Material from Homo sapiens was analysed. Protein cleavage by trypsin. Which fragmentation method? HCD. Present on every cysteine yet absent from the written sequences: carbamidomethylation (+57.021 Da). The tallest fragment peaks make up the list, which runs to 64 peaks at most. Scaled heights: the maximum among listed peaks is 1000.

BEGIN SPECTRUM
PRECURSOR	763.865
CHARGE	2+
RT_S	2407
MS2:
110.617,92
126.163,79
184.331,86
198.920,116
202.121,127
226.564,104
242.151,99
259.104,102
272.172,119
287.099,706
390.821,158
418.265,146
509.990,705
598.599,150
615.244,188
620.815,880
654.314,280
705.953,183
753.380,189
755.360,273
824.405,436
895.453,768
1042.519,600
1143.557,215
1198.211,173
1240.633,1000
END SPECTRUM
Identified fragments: 654.31 = y6, 753.38 = y7 +V, 824.41 = y8 +A, 895.45 = y9 +A, 1042.52 = y10 +F, 1143.56 = y11 +T, 1240.63 = y12 +P, 620.82 = y12 2+, 287.10 = b3 +N[Deamidated]GN, 615.24 = b6-NH3, 259.10 = a3, 755.36 = precursor-NH3 2+, 242.15 = int AAV
Best candidate: N[Deamidated]GNPTFAAVTAGYDK, probability 80% or NGN[Deamidated]PTFAAVTAGYDK, probability 20%
Positional isomers that this scan does not fully resolve.